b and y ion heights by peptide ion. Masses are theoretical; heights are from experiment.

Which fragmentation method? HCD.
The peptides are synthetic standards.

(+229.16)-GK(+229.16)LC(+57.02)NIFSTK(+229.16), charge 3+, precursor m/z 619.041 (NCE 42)
- (287.192 6) b1
- (322.728 9) b2^2
- (376.276 35) y1
- (379.270 7) b3^2
- (459.286 29) b4^2
- (477.323 27) y2
- (516.307 100) b5^2
- (564.355 52) y3
- (572.849 26) b6^2
- (644.450 7) b2
- (646.383 11) b7^2
- (689.899 7) b8^2
- (711.424 50) y4
- (757.534 3) b3
- (784.965 1) y9^2
- (824.508 7) y5
- (917.564 1) b4
- (938.551 4) y6
- (1031.607 12) b5
- (1098.582 3) y7
- (1144.691 3) b6
- (1211.666 2) y8
- (1291.760 2) b7

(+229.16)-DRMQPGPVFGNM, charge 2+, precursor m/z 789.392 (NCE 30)
- (150.058 6) y1
- (264.101 20) y2
- (321.123 11) y3
- (345.197 25) b1
- (457.739 26) b6^2
- (468.191 10) y4
- (501.298 7) b2
- (506.266 37) b7^2
- (555.800 94) b8^2
- (629.334 90) b9^2
- (632.339 12) b3
- (657.845 54) b10^2
- (664.312 9) y6
- (714.866 100) b11^2
- (721.334 6) y7
- (760.397 62) b4
- (818.387 49) y8
- (914.472 13) b6
- (1110.593 32) b8
- (1233.587 12) y11
- (1257.661 6) b9
- (1314.683 10) b10

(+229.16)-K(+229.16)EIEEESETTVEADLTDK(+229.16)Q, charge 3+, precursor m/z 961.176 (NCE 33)
- (147.076 11) y1
- (294.218 3) b1^2
- (358.739 14) b2^2
- (415.281 7) b3^2
- (479.802 26) b4^2
- (504.334 78) y2
- (544.324 28) b5^2
- (574.803 3) y8^2
- (587.428 9) b1
- (608.845 58) b6^2
- (619.361 36) y3
- (652.361 41) b7^2
- (716.882 100) b8^2
- (720.409 66) y4
- (767.406 96) b9^2
- (817.930 70) b10^2
- (829.555 4) b3
- (833.493 46) y5
- (867.464 26) b11^2
- (931.985 49) b12^2
- (948.520 57) y6
- (958.597 7) b4
- (967.504 11) b13^2
- (1019.557 58) y7
- (1025.017 31) b14^2
- (1081.559 5) b15^2
- (1087.640 8) b5
- (1132.083 4) b16^2
- (1148.600 65) y8
- (1216.682 11) b6
- (1247.668 20) y9
- (1303.715 8) b7
- (1348.716 14) y10
- (1432.757 8) b8
- (1449.763 7) y11

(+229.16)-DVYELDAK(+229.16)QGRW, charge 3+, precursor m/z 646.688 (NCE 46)
- (205.097 6) y1
- (345.197 100) b1
- (361.198 3) y2
- (418.220 6) y3
- (444.266 64) b2
- (487.790 11) y6^2
- (546.278 6) y4
- (601.846 2) y8^2
- (607.329 52) b3
- (696.892 2) b8^2
- (736.371 52) b4
- (747.899 2) y10^2
- (797.433 4) y11^2
- (849.456 10) b5
- (964.482 28) b6
- (974.573 8) y6
- (1035.520 7) b7
- (1089.600 2) y7
- (1202.684 3) y8
- (1331.727 2) y9
- (1494.790 2) y10

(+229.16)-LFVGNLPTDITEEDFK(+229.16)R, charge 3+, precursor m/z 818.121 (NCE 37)
- (175.119 30) y1
- (266.692 2) y2^2
- (340.226 56) y3^2
- (343.254 100) b1
- (397.740 17) y4^2
- (462.261 18) y5^2
- (490.323 62) b2
- (526.782 5) y6^2
- (532.377 4) y2
- (577.306 8) y7^2
- (589.391 41) b3
- (633.848 60) y8^2
- (646.413 31) b4
- (679.445 24) y3
- (691.362 5) y9^2
- (741.885 3) y10^2
- (760.456 99) b5
- (790.412 57) y11^2
- (794.472 10) y4
- (846.954 11) y12^2
- (873.540 62) b6
- (903.975 4) y13^2
- (923.515 14) y5
- (932.486 22) y14^2
- (982.020 14) y15^2
- (1052.557 10) y6
- (1055.555 27) y16^2
- (1139.622 11) b16^2
- (1153.605 23) y7
- (1186.667 17) b9
- (1266.689 12) y8
- (1299.751 2) b10
- (1381.716 7) y9
- (1482.764 8) y10
- (1579.817 35) y11
- (1692.901 3) y12
- (1773.911 2) b14
- (1806.943 2) y13
- (1863.965 3) y14

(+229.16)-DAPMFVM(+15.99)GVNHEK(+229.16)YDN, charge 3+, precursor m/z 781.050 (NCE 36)
- (133.061 4) y1
- (345.197 31) b1
- (416.234 49) b2
- (513.287 9) b3
- (517.759 26) y6^2
- (574.780 12) y7^2
- (644.328 91) b4
- (652.825 9) y9^2
- (722.849 3) b11^2
- (768.409 31) y4
- (791.396 100) b5
- (890.464 41) b6
- (897.452 31) y5
- (1034.510 17) y6
- (1037.500 5) b7
- (1094.521 7) b8
- (1148.553 13) y7
- (1304.643 7) y9

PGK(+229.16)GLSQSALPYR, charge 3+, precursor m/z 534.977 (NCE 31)
- (155.081 12) b2
- (175.119 95) y1
- (256.673 25) b3^2
- (285.184 47) b4^2
- (341.726 63) b5^2
- (385.242 43) b6^2
- (435.235 78) y3
- (449.271 41) b7^2
- (492.787 25) b8^2
- (512.339 22) b3
- (528.306 44) b9^2
- (548.319 40) y4
- (584.848 29) b10^2
- (619.356 47) y5
- (682.445 15) b5
- (706.388 100) y6
- (753.435 30) y12^2
- (769.477 14) b6
- (834.447 30) y7
- (921.479 76) y8

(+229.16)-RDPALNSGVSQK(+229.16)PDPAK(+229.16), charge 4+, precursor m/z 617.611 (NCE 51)
- (193.639 14) b1^2
- (251.153 34) b2^2
- (272.686 3) y3^2
- (299.679 8) b3^2
- (335.198 13) b4^2
- (376.276 53) y1
- (386.271 18) b1
- (391.740 7) b5^2
- (447.313 22) y2
- (448.761 13) b6^2
- (492.277 7) b7^2
- (501.298 22) b2
- (520.788 11) b8^2
- (544.366 100) y3
- (598.351 4) b3
- (659.393 4) y4
- (669.388 12) b4
- (756.445 11) y5
- (782.472 4) b5
- (896.515 4) b6
- (983.547 2) b7
- (1040.569 5) b8
- (1041.583 2) y16^2
- (1354.728 2) b11

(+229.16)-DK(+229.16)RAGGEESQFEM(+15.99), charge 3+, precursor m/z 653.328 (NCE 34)
- (166.053 71) y1
- (295.096 11) y2
- (345.197 14) b1
- (429.782 3) b3^2
- (442.164 4) y3
- (493.811 1) b5^2
- (651.364 20) b8^2
- (694.880 29) b9^2
- (758.910 100) b10^2
- (832.444 26) b11^2
- (896.965 20) b12^2

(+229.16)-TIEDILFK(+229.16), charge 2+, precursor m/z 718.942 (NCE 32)
- (331.218 29) b1
- (376.276 80) y1
- (444.302 33) b2
- (523.344 46) y2
- (573.345 25) b3
- (636.428 36) y3
- (688.371 100) b4
- (749.512 70) y4
- (801.456 40) b5
- (914.540 45) b6
- (993.582 28) y6
- (1061.608 26) b7
- (1106.666 30) y7

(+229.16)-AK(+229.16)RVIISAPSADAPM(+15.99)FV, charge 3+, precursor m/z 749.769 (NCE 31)
- (265.155 12) y2
- (412.190 2) y3
- (509.243 22) y4
- (570.405 2) b6^2
- (580.280 1) y5
- (613.921 2) b7^2
- (649.440 7) b8^2
- (741.482 4) b10^2
- (777.001 6) b11^2
- (834.514 91) b12^2
- (870.033 100) b13^2
- (918.559 3) b14^2
- (992.077 14) b15^2

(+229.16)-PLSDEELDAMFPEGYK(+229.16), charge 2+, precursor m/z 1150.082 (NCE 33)
- (376.276 35) y1
- (440.307 23) b2
- (527.339 9) b3
- (539.339 8) y2
- (596.361 48) y3
- (642.366 46) b4
- (725.403 4) y4
- (771.409 14) b5
- (822.456 100) y5
- (900.451 21) b6
- (969.524 27) y6
- (1013.535 10) b7
- (1100.565 9) y7
- (1128.562 43) b8
- (1171.602 27) y8
- (1199.599 23) b9
- (1286.629 8) y9
- (1330.640 17) b10
- (1477.708 12) b11